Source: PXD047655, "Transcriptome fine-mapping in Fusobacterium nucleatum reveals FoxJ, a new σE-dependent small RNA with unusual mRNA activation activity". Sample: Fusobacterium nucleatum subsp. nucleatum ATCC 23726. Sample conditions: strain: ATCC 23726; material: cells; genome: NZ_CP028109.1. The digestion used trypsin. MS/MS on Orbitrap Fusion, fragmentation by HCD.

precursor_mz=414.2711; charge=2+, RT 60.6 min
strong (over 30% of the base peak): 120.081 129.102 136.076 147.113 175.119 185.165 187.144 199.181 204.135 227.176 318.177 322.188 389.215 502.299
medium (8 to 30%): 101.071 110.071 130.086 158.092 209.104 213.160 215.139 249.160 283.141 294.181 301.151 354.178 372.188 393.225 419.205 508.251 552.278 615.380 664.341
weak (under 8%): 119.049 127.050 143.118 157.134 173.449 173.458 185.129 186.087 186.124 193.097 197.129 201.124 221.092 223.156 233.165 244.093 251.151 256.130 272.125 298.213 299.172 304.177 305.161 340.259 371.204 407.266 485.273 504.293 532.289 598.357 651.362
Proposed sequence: VLLLANGK (very high)
Modifications: none | Calculated mass: 826.5276 Da | Matched intensity: 42% | Bonds covered: 6 of 7 | Protein match: Autotransporter beta-domain protein (HMPREF0397_0488, D5RBA3) | Protein's organism: Fusobacterium nucleatum | Measured neutral mass: 826.528 Da
Interpreted peaks:
* 147.113 = y(1)
* 204.135 = y(2)
* 318.177 = y(3)
* 389.215 = y(4)
* 502.299 = y(5)
* 615.380 = y(6)
* 213.160 = b(2)
* 129.102 = y(1)-18
* 130.086 = y(1)-17
* 186.124 = y(2)-18
* 301.151 = y(3)-17
* 371.204 = y(4)-18
* 372.188 = y(4)-17
* 485.273 = y(5)-17
* 598.357 = y(6)-17
* 185.165 = a(2)
* 298.213 = internal-LLA
* 299.172 = internal-LAN
* 340.259 = internal-LLL